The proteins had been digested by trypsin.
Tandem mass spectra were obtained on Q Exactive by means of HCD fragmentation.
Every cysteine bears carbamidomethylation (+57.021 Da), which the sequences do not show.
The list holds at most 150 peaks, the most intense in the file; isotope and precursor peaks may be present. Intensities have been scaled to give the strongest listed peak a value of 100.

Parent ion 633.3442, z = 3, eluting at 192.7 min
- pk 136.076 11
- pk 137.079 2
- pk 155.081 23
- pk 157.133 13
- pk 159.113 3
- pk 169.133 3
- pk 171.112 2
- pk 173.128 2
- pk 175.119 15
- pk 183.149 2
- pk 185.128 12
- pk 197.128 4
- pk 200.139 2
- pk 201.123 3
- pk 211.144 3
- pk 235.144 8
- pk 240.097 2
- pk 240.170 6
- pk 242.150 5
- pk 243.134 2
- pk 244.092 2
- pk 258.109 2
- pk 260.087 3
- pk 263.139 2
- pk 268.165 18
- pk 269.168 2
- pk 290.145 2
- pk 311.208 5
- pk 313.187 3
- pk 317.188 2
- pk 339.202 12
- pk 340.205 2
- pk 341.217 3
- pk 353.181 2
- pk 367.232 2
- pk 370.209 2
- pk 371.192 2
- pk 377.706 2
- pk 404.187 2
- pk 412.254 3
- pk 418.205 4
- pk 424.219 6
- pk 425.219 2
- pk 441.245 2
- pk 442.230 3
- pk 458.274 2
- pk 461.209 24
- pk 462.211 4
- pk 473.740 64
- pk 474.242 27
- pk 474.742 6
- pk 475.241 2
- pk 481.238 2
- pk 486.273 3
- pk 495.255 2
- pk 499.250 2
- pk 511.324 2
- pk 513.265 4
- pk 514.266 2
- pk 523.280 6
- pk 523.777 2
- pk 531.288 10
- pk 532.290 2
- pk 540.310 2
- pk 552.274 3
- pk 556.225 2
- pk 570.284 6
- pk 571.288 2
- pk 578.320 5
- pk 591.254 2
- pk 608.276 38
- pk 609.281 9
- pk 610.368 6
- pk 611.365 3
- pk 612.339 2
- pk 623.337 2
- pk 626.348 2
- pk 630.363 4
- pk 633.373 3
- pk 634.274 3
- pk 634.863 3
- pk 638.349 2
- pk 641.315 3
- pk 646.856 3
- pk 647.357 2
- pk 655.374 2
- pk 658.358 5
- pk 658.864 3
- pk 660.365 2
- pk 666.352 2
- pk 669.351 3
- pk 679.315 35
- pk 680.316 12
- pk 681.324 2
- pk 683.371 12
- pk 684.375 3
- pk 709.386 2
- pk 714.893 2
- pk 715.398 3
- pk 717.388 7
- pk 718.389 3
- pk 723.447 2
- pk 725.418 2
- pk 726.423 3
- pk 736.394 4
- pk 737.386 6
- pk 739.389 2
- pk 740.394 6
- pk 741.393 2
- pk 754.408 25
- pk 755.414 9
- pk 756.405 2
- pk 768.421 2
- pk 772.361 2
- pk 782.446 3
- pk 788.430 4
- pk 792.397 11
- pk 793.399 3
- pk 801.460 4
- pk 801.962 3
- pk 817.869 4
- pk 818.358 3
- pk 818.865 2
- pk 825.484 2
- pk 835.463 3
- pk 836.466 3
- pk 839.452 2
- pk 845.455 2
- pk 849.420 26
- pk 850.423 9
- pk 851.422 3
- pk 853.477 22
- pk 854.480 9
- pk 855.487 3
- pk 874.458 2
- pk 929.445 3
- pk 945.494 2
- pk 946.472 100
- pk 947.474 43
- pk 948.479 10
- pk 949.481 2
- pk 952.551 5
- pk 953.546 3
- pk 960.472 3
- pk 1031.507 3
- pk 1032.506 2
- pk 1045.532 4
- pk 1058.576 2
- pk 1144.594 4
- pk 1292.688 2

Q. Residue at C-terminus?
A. Arginine, R.

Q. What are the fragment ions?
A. 175.12 y1; 290.15 y2; 404.19 y3; 461.21 y4; 608.28 y5; 679.32 y6; 792.40 y7; 849.42 y8; 946.47 y9; 473.74 y9 2+; 1045.53 y10; 185.13 b2; 442.23 b4; 513.27 b5; 570.28 b6; 683.37 b7; 754.41 b8; 853.48 b9; 952.55 b10; 591.25 y5-NH3; 929.45 y9-NH3; 424.22 b4-H2O; 495.26 b5-H2O; 552.27 b6-H2O; 736.39 b8-H2O; 737.39 b8-NH3; 835.46 b9-H2O; 157.13 a2; 655.37 a7; 825.48 a9; 155.08 int PG; 169.13 int VP-CO; 171.11 int GL; 197.13 int VP; 240.10 int EQ-H2O; 242.15 int AGL; 243.13 int LE; 258.11 int EQ; 268.17 int PGL; 313.19 int AGLA; 339.20 int PGLA; 341.22 int GLAV; 353.18 int LEQ-H2O; 367.23 int AVVP; 370.21 int QAGL; 371.19 int LEQ; 486.27 int PGLAF; 269.17 int PGL isotope; 340.21 int PGLA isotope; 425.22 b4-H2O isotope; 462.21 y4 isotope; 474.24 y9 2+ isotope; 474.74 y9 2+ 2nd isotope; 475.24 y9 2+ 3rd isotope; 514.27 b5 isotope; 571.29 b6 isotope; 609.28 y5 isotope; 680.32 y6 isotope; 681.32 y6 2nd isotope; 684.38 b7 isotope; 755.41 b8 isotope; 793.40 y7 isotope; 850.42 y8 isotope; 851.42 y8 2nd isotope; 854.48 b9 isotope; 855.49 b9 2nd isotope; 947.47 y9 isotope; 948.48 y9 2nd isotope; 949.48 y9 3rd isotope

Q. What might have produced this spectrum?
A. ALEQAGLAVVPGLAFGNDR
Confidence: 0.99
Could also be: none close

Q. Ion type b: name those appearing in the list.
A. b2, b4, b5, b6, b7, b8, b9 and b10.

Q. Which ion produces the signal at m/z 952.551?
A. m/z 952.551 is b10: the first 10 residues (ALEQAGLAVV), charge 1+.

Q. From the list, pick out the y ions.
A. y1, y2, y3, y4, y5, y6, y7, y8, y9 and y10.

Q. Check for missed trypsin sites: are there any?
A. Zero missed sites.